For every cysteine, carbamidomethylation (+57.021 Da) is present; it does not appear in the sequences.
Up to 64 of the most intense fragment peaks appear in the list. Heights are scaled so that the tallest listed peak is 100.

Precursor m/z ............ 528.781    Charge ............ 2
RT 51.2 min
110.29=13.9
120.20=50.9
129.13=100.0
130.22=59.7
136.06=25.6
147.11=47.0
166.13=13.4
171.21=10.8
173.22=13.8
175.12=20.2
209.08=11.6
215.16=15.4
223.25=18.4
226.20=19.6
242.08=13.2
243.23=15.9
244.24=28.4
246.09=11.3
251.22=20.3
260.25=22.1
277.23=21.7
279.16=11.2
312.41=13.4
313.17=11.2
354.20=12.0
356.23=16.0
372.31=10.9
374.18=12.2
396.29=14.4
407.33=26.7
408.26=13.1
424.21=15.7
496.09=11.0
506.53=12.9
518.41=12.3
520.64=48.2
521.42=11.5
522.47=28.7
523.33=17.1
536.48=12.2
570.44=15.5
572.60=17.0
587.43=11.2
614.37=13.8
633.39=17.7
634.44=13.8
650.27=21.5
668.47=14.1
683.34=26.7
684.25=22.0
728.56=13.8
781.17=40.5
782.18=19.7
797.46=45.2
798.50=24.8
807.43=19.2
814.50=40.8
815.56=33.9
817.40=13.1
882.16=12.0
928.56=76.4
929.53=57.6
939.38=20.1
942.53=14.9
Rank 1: KNMFEFLK 0.99
Modifications: none
Chemical formula: C50H77N11O12S
Monoisotopic mass: 1055.5474 Da
Matched intensity: 46%
Bonds covered: 7 of 7
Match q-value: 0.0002
Protein match: 7-alpha-hydroxycholest-4-en-3-one 12-alpha-hydroxylase (CYP8B1, Q9UNU6)
Organism: Homo sapiens
Precursor neutral mass: 1055.547 Da
Residues whose order the peaks leave open: none
Ion assignments: 147.11 y1, 260.25 y2, 407.33 y3, 536.48 y4, 683.34 y5, 814.50 y6, 928.56 y7, 243.23 b2, 374.18 b3, 650.27 b5, 797.46 b6, 129.13 y1-H2O, 226.20 b2-NH3, 356.23 b3-H2O, 215.16 a2, 520.64 parent-NH3++, 120.20 immonium F, 798.50 b6 isotope, 929.53 y7 isotope

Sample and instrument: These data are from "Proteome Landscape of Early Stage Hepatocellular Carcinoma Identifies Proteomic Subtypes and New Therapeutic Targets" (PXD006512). The sample was sourced from Homo sapiens. Proteolytic enzyme: trypsin. Run on Orbitrap Fusion, fragmented with HCD. Fragments were measured at unit resolution, so match them within 0.5 m/z.